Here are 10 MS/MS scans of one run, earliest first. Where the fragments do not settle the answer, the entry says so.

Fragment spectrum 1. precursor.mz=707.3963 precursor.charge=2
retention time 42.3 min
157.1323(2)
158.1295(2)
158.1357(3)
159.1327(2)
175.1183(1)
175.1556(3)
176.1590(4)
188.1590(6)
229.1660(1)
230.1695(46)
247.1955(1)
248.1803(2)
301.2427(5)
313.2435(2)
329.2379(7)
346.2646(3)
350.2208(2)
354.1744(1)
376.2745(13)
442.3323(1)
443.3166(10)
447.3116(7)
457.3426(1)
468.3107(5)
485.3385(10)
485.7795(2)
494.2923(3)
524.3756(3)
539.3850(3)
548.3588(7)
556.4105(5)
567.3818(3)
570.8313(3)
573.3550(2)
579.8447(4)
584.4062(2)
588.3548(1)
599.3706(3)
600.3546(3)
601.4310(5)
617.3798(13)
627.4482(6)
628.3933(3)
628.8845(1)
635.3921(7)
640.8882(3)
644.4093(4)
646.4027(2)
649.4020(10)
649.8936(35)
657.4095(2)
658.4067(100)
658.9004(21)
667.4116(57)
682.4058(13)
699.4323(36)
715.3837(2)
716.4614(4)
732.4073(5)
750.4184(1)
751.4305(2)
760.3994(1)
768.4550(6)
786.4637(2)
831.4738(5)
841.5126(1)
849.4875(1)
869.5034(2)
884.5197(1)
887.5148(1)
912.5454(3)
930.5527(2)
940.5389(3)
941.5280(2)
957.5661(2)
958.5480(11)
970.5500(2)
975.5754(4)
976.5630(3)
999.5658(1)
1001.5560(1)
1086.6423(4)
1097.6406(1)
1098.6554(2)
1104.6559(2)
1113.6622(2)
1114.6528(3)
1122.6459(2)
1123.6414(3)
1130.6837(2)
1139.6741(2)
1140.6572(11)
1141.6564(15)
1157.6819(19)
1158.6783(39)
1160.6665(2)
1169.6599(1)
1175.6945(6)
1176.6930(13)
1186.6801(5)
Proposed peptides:
- [+229.1629]-VRVDS[+79.9663]TAK[+229.1629] | 80%
- [+229.1629]-VRVDST[+79.9663]AK[+229.1629] | 20%
Same sequence; the site is what is uncertain.
Labelled peaks under the best match: 658.4067 = precursor-98(2+); 230.1695 = whole tag; 699.4323 = b4; 376.2745 = y1; 682.4058 = b4-17; 617.3798 = y4-98; 485.3385 = b2; 548.3588 = y3; 329.2379 = b1; 447.3116 = y2; 768.4550 = b5-98; 468.3107 = b2-17; 301.2427 = a1; 556.4105 = a3; 732.4073 = y5-98; 831.4738 = y6-98; 940.5389 = b7-98; 567.3818 = b3-17; 494.2923 = y7-98(2+); 584.4062 = b3; 350.2208 = b4(2+); 869.5034 = b6-98; 457.3426 = a2

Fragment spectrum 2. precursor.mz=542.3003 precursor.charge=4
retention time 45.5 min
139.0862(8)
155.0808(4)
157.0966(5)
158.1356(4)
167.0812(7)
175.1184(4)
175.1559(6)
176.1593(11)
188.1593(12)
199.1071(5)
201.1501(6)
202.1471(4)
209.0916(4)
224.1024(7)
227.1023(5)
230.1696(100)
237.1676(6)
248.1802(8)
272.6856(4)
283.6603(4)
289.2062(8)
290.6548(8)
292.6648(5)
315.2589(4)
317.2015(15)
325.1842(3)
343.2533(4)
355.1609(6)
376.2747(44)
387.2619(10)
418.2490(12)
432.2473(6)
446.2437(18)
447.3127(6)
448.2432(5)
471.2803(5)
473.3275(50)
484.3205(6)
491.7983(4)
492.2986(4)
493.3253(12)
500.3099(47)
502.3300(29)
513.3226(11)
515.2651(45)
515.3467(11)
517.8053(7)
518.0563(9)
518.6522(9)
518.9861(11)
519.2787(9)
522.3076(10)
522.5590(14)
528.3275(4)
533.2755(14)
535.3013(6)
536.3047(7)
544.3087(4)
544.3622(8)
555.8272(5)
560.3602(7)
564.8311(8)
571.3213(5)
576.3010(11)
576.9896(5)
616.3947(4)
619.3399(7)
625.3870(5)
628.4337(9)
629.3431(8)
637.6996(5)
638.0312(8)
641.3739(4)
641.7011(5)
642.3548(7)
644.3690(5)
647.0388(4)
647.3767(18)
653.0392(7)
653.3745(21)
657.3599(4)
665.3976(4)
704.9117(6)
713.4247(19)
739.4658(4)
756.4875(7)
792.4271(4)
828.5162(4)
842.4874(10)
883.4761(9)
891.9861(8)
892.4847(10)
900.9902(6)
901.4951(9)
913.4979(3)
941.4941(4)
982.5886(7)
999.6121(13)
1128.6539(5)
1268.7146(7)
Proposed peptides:
- [+229.1629]-LRC[+57.0215]S[+79.9663]VLEARDLAPK[+229.1629] | 90%
PTMs: a TMT 6/10/11-plex tag on the N-terminus, carbamidomethylation on C3, phosphorylation on S4 and a TMT 6/10/11-plex tag on K14
Explained intensity: 35%
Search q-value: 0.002
Labelled peaks: 230.1696 = whole tag; 473.3275 = y2; 500.3099 = y7(2+); 376.2747 = y1; 999.6121 = y7; 518.0563 = precursor-98(4+) isotope; 564.8311 = y8(2+); 544.3622 = y3; 517.8053 = precursor-98(4+); 642.3548 = b3-17; 982.5886 = y7-17; 237.1676 = y2(2+); 535.3013 = b7-98(2+); 555.8272 = y8-18(2+); 1128.6539 = y8; 272.6856 = y3(2+); 492.2986 = y7-17(2+) isotope; 315.2589 = a1; 641.3739 = b3-18; 491.7983 = y7-17(2+); 343.2533 = b1

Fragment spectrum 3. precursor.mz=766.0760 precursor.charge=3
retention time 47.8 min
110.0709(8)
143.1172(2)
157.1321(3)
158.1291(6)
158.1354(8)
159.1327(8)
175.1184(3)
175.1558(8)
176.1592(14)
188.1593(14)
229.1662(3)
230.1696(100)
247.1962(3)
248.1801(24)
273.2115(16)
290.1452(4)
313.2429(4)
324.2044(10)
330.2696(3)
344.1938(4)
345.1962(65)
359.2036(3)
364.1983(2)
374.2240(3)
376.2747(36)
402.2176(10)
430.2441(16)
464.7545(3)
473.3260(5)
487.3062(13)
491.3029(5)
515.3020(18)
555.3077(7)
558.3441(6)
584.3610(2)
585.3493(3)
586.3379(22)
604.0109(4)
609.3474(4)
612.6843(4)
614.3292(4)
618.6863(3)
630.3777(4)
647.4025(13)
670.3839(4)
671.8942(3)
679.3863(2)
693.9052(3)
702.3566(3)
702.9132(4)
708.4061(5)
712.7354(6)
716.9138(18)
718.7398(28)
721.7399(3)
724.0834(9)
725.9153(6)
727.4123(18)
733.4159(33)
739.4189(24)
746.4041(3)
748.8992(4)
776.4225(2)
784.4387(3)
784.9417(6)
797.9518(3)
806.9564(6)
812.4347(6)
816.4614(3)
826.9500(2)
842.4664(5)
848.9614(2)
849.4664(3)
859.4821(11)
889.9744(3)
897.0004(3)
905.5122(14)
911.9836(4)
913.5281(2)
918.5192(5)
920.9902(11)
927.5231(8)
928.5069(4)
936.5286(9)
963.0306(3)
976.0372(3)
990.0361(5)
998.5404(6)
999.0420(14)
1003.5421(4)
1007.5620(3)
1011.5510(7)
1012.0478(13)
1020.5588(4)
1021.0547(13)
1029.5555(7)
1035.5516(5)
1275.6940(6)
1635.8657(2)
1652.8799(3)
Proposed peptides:
- [+229.1629]-DGLAPEK[+229.1629]TS[+79.9663]PDRDK[+229.1629] | 98%
PTMs: a TMT 6/10/11-plex tag on the N-terminus, a TMT 6/10/11-plex tag on K7, phosphorylation on S9 and a TMT 6/10/11-plex tag on K14
Explained intensity: 47%
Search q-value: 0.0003
Labelled peaks: 230.1696 = whole tag; 345.1962 = b1; 376.2747 = y1; 733.4159 = precursor-98(3+); 586.3379 = b4; 515.3020 = b3; 430.2441 = y5(2+); 487.3062 = a3; 647.4025 = y3; 859.4821 = y5; 402.2176 = b2; 324.2044 = y3(2+); 927.5231 = y13-98(2+); 1029.5555 = y7-98; 558.3441 = a4; 806.9564 = y10-98(2+); 812.4347 = b6; 491.3029 = y2; 630.3777 = y3-17; 670.3839 = b9-98(2+); 911.9836 = b13-98(2+); 928.5069 = y6-98; 693.9052 = y8-98(2+); 464.7545 = y6-98(2+); 784.4387 = a6; 585.3493 = b7(2+); 374.2240 = a2; 584.3610 = int. PEK[+229.1629]; 776.4225 = b11-98(2+)

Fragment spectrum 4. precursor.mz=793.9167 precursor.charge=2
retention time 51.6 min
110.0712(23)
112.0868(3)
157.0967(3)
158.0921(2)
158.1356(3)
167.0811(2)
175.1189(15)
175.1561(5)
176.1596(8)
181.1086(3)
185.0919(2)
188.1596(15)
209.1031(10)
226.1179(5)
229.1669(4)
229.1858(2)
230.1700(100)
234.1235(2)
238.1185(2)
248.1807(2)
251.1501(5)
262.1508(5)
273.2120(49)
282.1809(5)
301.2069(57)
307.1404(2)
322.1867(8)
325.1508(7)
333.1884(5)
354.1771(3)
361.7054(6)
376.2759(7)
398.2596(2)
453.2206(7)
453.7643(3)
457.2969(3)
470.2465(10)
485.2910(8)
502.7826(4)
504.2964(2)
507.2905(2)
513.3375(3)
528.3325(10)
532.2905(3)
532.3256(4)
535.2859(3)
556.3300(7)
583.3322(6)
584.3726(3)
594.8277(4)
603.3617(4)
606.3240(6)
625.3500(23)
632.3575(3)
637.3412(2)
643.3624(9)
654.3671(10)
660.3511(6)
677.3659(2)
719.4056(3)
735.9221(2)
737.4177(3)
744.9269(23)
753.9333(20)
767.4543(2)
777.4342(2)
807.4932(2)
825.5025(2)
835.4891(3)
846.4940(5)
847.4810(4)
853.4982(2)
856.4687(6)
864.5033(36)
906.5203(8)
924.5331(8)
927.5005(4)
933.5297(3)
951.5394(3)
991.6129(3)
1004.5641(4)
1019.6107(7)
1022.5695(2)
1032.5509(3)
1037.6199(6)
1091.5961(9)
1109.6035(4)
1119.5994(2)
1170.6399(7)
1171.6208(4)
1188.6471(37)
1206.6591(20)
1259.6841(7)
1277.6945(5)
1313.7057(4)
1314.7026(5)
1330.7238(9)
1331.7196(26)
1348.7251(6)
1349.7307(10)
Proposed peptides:
- [+229.1629]-APSAS[+79.9663]PLALHASR | 99%
PTMs: a TMT 6/10/11-plex tag on the N-terminus and phosphorylation on S5
Explained intensity: 64%
Labelled peaks: 230.1700 = whole tag; 301.2069 = b1; 273.2120 = a1; 1188.6471 = y12-98; 864.5033 = y8; 110.0712 = imm H; 625.3500 = b5-98; 744.9269 = precursor-98(2+); 175.1189 = y1; 470.2465 = y4; 209.1031 = int. HA; 654.3671 = y6; 528.3325 = a4; 1091.5961 = y11-98; 485.2910 = b3; 322.1867 = int. ALH; 906.5203 = b8-98; 453.2206 = y4-17; 1019.6107 = b9-98; 556.3300 = b4; 583.3322 = y5; 251.1501 = int. LH; 282.1809 = int. PLA; 333.1884 = y3; 262.1508 = y2; 846.4940 = y8-18; 847.4810 = y8-17; 603.3617 = int. PLALHA; 594.8277 = y12-98(2+); 532.3256 = int. PLALH; 1004.5641 = y10-98; 502.7826 = y10-98(2+); 835.4891 = b7-98; 457.2969 = a3; 933.5297 = y9-98; 157.0967 = int. PS-28; 181.1086 = int. HA-28; 112.0868 = imm R-17; 167.0811 = int. PS-18; 637.3412 = y6-17; 398.2596 = b2; 158.0921 = y1-17; 185.0919 = int. PS; 767.4543 = y7

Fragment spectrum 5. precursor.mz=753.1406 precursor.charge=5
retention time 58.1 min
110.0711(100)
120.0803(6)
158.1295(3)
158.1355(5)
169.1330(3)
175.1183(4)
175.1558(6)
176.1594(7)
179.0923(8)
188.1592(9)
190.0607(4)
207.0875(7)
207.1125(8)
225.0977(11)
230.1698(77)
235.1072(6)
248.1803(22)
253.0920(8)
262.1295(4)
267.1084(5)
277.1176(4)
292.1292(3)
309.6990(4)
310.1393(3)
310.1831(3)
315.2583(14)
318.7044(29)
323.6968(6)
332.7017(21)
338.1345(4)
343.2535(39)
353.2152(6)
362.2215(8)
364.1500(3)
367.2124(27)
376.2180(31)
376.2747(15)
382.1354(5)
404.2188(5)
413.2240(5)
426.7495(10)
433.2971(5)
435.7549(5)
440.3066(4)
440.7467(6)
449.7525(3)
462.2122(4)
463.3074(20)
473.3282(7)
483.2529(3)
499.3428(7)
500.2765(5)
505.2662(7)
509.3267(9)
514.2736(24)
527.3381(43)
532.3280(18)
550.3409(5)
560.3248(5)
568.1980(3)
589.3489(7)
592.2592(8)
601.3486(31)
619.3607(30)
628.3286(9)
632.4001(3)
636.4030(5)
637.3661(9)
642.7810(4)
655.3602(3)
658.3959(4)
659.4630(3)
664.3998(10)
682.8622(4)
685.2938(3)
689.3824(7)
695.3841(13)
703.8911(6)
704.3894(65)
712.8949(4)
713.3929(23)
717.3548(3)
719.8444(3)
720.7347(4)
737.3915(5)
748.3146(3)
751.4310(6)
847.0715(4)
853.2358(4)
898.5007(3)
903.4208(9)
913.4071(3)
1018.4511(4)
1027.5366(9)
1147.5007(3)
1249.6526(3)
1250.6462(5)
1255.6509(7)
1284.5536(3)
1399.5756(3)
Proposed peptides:
- [+229.1629]-LPSHSFEIDHEDADK[+229.1629]DEDTTS[+79.9663]HSS[+79.9663]SK[+229.1629] | 40%
- [+229.1629]-LPSHSFEIDHEDADK[+229.1629]DEDTTS[+79.9663]HS[+79.9663]SSK[+229.1629] | 30%
- [+229.1629]-LPSHSFEIDHEDADK[+229.1629]DEDTT[+79.9663]SHSS[+79.9663]SK[+229.1629] | 5%
- [+229.1629]-LPSHSFEIDHEDADK[+229.1629]DEDT[+79.9663]TSHSS[+79.9663]SK[+229.1629] | 5%
- none of these | 20%
Same sequence; the site is what is uncertain.
Labelled peaks under the best match: 110.0711 = imm H; 230.1698 = whole tag; 527.3381 = b3; 343.2535 = b1; 376.2180 = b5(2+); 619.3607 = y4-98; 367.2124 = b5-18(2+); 514.2736 = b7(2+); 332.7017 = b4(2+); 463.3074 = y2; 532.3280 = y3-98; 376.2747 = y1; 315.2583 = a1; 225.0977 = int. SH; 664.3998 = b4; 1027.5366 = b7; 628.3286 = b9(2+); 509.3267 = b3-18; 253.0920 = int. DH; 207.1125 = int. SF-28; 505.2662 = b7-18(2+); 499.3428 = a3; 1255.6509 = b9; 207.0875 = int. SH-18; 323.6968 = b4-18(2+); 751.4310 = b5; 440.7467 = b6-18(2+); 120.0803 = imm F; 235.1072 = int. SF; 636.4030 = a4; 267.1084 = int. HE; 382.1354 = int. DHE; 462.2122 = y6-98(2+); 440.3066 = b2; 277.1176 = int. FE; 847.0715 = b18(3+); 898.5007 = b6; 685.2938 = y10-98(2+); 449.7525 = b6(2+); 364.1500 = int. SFE; 310.1831 = y4-98(2+)

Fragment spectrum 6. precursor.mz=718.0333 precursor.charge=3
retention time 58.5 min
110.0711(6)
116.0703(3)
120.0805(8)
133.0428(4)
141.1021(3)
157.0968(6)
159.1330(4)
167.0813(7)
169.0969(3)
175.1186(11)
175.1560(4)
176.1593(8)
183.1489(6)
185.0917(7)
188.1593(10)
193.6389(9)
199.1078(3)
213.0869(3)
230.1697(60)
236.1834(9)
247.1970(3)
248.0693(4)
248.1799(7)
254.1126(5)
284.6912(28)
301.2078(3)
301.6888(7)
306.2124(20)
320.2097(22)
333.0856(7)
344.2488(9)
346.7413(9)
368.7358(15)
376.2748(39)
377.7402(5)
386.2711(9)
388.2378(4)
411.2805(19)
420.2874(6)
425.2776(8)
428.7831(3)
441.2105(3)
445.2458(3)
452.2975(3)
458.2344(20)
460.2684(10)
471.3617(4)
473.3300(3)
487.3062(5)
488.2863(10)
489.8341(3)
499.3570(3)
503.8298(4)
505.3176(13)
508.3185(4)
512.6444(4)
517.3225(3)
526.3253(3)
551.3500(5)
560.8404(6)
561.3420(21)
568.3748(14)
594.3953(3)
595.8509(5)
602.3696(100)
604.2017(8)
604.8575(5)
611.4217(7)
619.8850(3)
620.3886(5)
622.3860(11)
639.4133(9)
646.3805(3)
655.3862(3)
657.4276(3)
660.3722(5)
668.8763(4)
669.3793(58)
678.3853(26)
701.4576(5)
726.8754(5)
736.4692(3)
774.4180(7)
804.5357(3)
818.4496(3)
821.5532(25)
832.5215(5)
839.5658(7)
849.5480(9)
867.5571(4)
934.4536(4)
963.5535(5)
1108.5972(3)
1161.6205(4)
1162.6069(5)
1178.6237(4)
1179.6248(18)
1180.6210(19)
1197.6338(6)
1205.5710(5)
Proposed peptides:
- [+229.1629]-RLS[+79.9663]APLPSSC[+57.0215]GDPEK[+229.1629] | 99%
PTMs: a TMT 6/10/11-plex tag on the N-terminus, phosphorylation on S3, carbamidomethylation on C10 and a TMT 6/10/11-plex tag on K15
Explained intensity: 44%
Labelled peaks: 602.3696 = y3; 230.1697 = whole tag; 376.2748 = y1; 284.6912 = b3-98(2+); 320.2097 = b4-98(2+); 368.7358 = b5-98(2+); 568.3748 = b3-98; 505.3176 = y2; 488.2863 = y2-17; 386.2711 = b1; 639.4133 = b4-98; 849.5480 = b6-98; 193.6389 = b1(2+); 425.2776 = b6-98(2+); 604.2017 = int. PSSC[+57.0215]GD; 301.6888 = y3(2+); 774.4180 = y5; 333.0856 = int. C[+57.0215]GD; 560.8404 = b9-98(2+); 726.8754 = b12-98(2+); 1205.5710 = y9; 487.3062 = y2-18; 471.3617 = a2; 934.4536 = y6; 133.0428 = imm C(cam); 736.4692 = b5-98; 499.3570 = b2; 517.3225 = b8-98(2+)

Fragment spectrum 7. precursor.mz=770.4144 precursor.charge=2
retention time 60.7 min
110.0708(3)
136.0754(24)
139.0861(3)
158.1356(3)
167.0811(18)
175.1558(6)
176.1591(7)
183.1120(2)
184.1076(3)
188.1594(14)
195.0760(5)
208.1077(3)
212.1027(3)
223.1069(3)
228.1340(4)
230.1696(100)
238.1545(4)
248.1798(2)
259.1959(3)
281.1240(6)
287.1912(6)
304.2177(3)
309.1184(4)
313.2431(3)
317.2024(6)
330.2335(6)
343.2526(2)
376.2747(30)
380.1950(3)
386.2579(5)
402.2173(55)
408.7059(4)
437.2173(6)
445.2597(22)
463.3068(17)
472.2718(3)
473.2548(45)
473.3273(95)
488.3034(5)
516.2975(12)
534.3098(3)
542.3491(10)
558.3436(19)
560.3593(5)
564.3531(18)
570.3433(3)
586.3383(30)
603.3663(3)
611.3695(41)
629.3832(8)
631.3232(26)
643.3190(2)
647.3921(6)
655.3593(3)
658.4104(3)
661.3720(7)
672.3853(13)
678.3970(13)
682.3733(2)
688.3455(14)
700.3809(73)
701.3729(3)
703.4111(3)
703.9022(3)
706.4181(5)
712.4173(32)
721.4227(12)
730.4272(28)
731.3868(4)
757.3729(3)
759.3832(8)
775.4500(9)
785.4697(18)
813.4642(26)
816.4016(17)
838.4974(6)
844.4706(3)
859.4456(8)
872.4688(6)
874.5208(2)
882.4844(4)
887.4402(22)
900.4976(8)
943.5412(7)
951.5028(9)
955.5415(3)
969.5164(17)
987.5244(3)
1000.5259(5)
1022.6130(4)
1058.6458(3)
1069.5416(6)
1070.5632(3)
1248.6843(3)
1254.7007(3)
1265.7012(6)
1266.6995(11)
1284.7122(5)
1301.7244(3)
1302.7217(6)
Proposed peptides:
- [+229.1629]-GDALNLSS[+79.9663]PK[+229.1629] | 80%
- [+229.1629]-GDALNLS[+79.9663]SPK[+229.1629] | 15%
Same sequence; the site is what is uncertain.
Labelled peaks under the best match: 230.1696 = whole tag; 473.3273 = y2; 700.3809 = b5; 402.2173 = b2; 473.2548 = b3; 586.3383 = b4; 376.2747 = y1; 813.4642 = b6; 445.2597 = a3; 558.3436 = a4; 785.4697 = a6; 969.5164 = b8-98; 672.3853 = a5; 721.4227 = precursor-98(2+); 542.3491 = y3-98; 900.4976 = b7; 629.3832 = y4-98; 287.1912 = b1; 882.4844 = b7-18; 259.1959 = a1; 682.3733 = b5-18

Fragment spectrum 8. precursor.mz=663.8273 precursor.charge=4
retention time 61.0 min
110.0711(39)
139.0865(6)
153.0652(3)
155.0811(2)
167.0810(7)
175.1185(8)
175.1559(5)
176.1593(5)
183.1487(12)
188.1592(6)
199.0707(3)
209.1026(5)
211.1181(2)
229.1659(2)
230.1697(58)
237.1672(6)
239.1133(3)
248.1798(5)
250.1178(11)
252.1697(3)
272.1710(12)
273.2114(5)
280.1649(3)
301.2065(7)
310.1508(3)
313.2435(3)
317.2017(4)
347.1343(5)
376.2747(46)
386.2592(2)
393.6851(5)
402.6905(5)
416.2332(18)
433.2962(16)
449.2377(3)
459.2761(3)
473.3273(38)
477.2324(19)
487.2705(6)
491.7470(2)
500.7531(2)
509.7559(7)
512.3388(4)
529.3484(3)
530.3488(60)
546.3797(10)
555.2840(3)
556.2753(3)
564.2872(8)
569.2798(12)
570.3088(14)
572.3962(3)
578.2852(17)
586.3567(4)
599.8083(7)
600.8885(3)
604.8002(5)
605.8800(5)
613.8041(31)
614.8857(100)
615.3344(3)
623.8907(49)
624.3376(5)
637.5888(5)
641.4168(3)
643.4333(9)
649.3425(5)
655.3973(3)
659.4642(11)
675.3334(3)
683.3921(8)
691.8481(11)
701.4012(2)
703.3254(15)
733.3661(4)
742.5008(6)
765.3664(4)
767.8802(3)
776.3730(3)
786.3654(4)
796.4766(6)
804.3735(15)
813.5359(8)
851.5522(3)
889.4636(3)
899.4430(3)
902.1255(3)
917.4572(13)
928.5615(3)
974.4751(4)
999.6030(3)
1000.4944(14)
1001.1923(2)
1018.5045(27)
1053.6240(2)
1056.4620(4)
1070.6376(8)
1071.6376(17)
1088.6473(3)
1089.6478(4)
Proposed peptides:
- [+229.1629]-SC[+57.0215]PETLTHAVGM[+15.9949]SES[+79.9663]PIGPK[+229.1629] | 90%
- [+229.1629]-SC[+57.0215]PETLTHAVGM[+15.9949]S[+79.9663]ESPIGPK[+229.1629] | 10%
Same sequence; the site is what is uncertain.
PTMs: a TMT 6/10/11-plex tag on the N-terminus, carbamidomethylation on C2, oxidation on M12, phosphorylation on S15 and a TMT 6/10/11-plex tag on K20
Explained intensity: 49%
Labelled peaks under the best match: 530.3488 = y3; 230.1697 = whole tag; 376.2747 = y1; 110.0711 = imm H; 473.3273 = y2; 613.8041 = b9(2+); 1018.5045 = b7; 477.2324 = b2; 578.2852 = b8(2+); 804.3735 = b5; 703.3254 = b4; 1000.4944 = b7-18; 917.4572 = b6; 569.2798 = b8-18(2+); 691.8481 = b11(2+); 643.4333 = y4; 509.7559 = y7-18(2+); 237.1672 = y2(2+); 604.8002 = b9-18(2+); 209.1026 = int. HA; 317.2017 = b1; 765.3664 = b12(2+); 786.3654 = b5-18; 512.3388 = y3-18; 889.4636 = a6; 239.1133 = int. TH; 899.4430 = b6-18; 675.3334 = a4; 556.2753 = b3-18; 449.2377 = a2; 310.1508 = int. THA; 211.1181 = int. TH-28; 155.0811 = int. GP

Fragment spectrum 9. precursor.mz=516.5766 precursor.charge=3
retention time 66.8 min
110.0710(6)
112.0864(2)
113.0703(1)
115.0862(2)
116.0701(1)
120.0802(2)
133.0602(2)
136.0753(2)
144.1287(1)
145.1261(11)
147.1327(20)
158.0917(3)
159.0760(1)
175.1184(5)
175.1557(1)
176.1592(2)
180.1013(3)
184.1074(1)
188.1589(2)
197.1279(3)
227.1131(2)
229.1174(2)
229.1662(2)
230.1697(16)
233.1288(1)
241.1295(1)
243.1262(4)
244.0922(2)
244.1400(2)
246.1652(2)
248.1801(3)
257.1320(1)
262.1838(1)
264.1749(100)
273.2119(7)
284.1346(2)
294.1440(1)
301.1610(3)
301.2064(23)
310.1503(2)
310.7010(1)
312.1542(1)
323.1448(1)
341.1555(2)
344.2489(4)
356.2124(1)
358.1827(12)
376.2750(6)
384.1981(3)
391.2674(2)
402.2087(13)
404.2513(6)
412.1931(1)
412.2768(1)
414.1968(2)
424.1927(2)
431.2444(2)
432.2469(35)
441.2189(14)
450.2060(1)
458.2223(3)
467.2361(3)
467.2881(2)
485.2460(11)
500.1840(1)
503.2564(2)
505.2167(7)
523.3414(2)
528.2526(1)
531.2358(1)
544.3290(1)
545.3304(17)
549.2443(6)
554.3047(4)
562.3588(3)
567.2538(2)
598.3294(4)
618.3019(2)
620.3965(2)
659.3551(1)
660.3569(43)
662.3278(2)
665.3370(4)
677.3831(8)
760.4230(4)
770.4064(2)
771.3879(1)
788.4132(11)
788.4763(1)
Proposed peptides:
- [+229.1629]-AMLDQLM[+15.9949]GTS[+79.9663]R | 90%
- [+229.1629]-AMLDQLM[+15.9949]GT[+79.9663]SR | 10%
Same sequence; the site is what is uncertain.
PTMs: a TMT 6/10/11-plex tag on the N-terminus, oxidation on M7 and phosphorylation on S10
Explained intensity: 39%
Labelled peaks under the best match: 660.3569 = b4; 432.2469 = b2; 301.2064 = b1; 545.3304 = b3; 230.1697 = whole tag; 402.2087 = y4-98; 788.4132 = b5; 273.2119 = a1; 404.2513 = a2; 549.2443 = y5-98; 175.1184 = y1; 760.4230 = a5; 158.0917 = y1-17; 112.0864 = imm R-17; 662.3278 = y6-98; 770.4064 = b5-18; 244.1400 = y2-98; 771.3879 = b5-17; 500.1840 = y4

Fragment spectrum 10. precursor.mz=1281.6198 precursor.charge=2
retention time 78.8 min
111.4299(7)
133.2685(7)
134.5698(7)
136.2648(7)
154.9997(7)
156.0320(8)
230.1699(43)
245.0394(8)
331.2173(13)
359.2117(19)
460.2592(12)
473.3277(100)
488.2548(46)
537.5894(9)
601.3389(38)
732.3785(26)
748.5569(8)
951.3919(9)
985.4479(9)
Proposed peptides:
- [+229.1629]-EELMSS[+79.9663]DLEETAGSTSIPK[+229.1629] | 25%
- [+229.1629]-EELMS[+79.9663]SDLEETAGSTSIPK[+229.1629] | 25%
- [+229.1629]-EELMSSDLEETAGS[+79.9663]TSIPK[+229.1629] | 10%
- [+229.1629]-EELMSSDLEETAGSTS[+79.9663]IPK[+229.1629] | 10%
- none of these | 30%
Same sequence; the site is what is uncertain.
Labelled peaks under the best match: 473.3277 = y2; 488.2548 = b2; 230.1699 = whole tag; 601.3389 = b3; 732.3785 = b4; 359.2117 = b1; 331.2173 = a1; 460.2592 = a2

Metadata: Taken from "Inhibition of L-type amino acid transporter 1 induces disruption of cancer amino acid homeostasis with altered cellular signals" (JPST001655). Source organism: Homo sapiens. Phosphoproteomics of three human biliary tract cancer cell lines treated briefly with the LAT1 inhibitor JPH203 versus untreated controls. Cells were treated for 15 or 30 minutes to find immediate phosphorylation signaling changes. Sample details: material: biliary tract cancer cells; strain: KKU-100; time: 30 min; extract: Fe(III)-IMAC phosphopeptide enrichment. Digested with trypsin. The instrument in this experiment was Q Exactive.